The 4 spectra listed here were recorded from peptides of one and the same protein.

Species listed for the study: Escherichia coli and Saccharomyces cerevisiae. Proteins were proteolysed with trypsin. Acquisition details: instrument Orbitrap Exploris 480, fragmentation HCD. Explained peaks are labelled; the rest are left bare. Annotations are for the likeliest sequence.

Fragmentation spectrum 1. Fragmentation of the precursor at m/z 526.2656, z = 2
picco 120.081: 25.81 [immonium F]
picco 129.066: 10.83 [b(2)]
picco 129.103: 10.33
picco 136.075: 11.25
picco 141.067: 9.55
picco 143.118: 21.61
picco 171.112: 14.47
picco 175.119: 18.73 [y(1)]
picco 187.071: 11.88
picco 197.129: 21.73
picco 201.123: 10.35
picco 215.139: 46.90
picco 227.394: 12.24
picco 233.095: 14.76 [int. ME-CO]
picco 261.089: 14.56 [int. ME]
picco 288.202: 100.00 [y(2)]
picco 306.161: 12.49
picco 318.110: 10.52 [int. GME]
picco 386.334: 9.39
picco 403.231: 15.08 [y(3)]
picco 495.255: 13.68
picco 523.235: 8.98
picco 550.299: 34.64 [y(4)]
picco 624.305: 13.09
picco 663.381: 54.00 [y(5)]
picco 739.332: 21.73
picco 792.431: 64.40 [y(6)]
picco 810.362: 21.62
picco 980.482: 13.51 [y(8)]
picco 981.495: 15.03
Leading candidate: AGMELFDLR (very strong)

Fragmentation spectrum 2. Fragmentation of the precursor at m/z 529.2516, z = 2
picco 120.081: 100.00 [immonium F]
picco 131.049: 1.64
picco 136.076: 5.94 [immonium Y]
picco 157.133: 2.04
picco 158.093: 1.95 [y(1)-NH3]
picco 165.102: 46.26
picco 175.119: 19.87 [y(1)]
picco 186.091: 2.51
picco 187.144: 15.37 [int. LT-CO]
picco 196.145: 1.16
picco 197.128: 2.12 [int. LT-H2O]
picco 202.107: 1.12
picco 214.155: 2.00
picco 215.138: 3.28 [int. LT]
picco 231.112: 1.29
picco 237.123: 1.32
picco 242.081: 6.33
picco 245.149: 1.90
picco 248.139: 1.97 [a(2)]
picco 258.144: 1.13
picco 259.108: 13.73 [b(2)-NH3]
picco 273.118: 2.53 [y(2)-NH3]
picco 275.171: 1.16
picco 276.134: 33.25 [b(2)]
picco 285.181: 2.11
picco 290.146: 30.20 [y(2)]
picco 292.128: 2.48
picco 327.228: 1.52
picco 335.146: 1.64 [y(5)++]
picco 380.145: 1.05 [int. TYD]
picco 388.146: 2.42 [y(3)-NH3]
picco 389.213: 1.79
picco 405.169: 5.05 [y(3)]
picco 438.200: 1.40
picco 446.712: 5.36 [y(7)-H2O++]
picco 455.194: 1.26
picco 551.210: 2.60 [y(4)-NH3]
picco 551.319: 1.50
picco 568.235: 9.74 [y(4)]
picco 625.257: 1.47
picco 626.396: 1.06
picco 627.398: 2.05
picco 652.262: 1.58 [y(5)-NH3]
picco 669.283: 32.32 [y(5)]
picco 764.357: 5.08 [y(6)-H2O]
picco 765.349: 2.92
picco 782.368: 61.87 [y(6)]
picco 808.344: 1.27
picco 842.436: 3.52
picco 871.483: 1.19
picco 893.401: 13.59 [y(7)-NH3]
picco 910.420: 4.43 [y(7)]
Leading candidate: FQLTYDDR (very strong)

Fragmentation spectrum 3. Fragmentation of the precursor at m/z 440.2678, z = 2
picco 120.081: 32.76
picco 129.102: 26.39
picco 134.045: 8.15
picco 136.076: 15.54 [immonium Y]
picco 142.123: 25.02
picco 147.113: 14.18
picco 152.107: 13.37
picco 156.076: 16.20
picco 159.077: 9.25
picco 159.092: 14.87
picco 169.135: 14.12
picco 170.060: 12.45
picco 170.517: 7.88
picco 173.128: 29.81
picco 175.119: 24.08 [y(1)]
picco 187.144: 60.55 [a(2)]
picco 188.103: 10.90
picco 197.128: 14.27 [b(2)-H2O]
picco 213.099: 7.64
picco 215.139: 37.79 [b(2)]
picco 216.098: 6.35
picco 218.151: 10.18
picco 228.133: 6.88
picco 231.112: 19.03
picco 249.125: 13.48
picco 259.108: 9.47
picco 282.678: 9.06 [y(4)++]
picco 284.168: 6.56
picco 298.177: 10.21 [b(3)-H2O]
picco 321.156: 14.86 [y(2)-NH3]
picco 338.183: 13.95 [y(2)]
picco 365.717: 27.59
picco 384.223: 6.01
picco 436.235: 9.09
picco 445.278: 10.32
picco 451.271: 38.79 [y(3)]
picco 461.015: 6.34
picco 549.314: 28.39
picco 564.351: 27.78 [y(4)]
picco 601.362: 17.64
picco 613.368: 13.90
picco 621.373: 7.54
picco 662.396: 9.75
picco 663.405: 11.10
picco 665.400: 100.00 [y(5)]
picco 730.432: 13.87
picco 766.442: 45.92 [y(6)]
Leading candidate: LTTLIYR (very strong)

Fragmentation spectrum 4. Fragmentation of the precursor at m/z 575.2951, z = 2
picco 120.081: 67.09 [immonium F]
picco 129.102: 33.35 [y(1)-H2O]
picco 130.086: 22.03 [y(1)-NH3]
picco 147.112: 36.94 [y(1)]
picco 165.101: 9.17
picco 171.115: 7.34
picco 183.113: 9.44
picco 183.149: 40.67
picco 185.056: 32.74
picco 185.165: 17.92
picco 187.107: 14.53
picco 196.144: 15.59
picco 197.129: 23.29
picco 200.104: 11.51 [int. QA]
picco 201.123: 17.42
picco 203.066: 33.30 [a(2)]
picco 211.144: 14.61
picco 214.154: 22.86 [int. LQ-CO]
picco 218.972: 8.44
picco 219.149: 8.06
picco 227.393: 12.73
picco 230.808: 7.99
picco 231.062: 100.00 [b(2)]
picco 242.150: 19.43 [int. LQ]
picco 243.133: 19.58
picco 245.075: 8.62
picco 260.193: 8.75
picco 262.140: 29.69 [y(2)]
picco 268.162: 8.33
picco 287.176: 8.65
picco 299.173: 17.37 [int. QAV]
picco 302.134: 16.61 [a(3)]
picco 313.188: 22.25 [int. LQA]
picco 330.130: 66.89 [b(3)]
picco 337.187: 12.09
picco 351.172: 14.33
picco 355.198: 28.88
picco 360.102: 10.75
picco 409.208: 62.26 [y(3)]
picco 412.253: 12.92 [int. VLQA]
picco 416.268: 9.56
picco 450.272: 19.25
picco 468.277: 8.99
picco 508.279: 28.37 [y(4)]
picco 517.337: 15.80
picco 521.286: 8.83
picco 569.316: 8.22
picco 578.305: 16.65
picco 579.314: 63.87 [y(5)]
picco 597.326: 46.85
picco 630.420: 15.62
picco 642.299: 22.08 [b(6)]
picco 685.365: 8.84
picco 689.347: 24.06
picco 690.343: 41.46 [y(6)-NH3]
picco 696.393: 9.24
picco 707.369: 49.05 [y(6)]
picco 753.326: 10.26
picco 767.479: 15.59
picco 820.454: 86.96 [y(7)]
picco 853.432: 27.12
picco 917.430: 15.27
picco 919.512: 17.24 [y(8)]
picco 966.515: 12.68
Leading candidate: DDVLQAVFDK (very strong)

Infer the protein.
Blue light- and temperature-regulated antirepressor BluF (bluF, P75990, Escherichia coli).

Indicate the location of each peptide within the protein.
LTTLIYR (2-8), AGMELFDLR (90-98), DDVLQAVFDK (103-112), FQLTYDDR (117-124).

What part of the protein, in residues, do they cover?
34 out of 403 residues (8%).